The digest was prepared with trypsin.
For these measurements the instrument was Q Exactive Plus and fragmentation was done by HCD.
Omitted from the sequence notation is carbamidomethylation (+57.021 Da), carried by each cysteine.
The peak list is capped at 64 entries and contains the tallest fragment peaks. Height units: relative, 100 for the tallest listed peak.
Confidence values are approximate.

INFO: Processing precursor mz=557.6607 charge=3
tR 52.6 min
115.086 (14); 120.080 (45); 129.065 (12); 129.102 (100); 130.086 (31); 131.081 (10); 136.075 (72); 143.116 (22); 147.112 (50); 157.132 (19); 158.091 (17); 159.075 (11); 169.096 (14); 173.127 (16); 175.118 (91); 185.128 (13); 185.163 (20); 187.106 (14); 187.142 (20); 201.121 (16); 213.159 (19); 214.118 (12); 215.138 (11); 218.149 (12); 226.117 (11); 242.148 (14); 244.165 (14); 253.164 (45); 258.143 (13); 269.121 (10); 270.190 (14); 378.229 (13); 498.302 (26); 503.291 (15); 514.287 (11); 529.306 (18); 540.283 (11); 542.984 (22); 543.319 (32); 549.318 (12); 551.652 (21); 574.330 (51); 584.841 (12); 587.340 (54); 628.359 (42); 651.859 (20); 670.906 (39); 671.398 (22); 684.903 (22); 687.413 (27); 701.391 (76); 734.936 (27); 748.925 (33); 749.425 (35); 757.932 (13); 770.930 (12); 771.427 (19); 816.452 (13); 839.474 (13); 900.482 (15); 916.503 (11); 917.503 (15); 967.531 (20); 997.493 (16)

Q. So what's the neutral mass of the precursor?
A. 1669.960 Da, which is the difference m/z − 1.00728 multiplied by 3.

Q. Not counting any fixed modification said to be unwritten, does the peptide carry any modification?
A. Yes, deamidation on Q4.

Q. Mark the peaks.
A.
internal AS-CO	131.081
internal IA-CO	157.132
y1-NH3	158.091
internal AS	159.075
internal SL-CO	173.127
y1	175.118
internal IA	185.128
internal SL	201.121
internal QI	242.148
b2-NH3	253.164
b2	270.190
b6(2+)	378.229
b4	498.302
y4	503.291
b9(2+)	549.318
p-H2O(3+)	551.652
y5	574.330
b10(2+)	584.841
y10(2+)	587.340
b11(2+)	628.359
y11(2+)	651.859
b12(2+)	684.903
y6	687.413
y12(2+)	701.391
b13(2+)	748.925
b13(2+)+i	749.425
y13-NH3(2+)	770.930
y13-NH3(2+)+i	771.427
b7-NH3	839.474
b8-NH3	967.531

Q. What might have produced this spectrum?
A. LRVQ(+0.98)TRTQIASLQR
Estimated confidence: highly likely
Competing matches: LRVQTRTQ(+0.98)IASLQR - less likely
The fragments leave the site open.

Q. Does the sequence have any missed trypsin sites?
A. After R2 and R6; 2 in total.

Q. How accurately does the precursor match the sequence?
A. Error +0.9 ppm vs. calculated m/z 557.6602.

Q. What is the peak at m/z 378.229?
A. m/z 378.229 is assigned as b6(2+), that is, the first 6 residues (LRVQTR), charge 2+.

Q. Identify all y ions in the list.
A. y1, y4, y5, y6, y10, y11 and y12.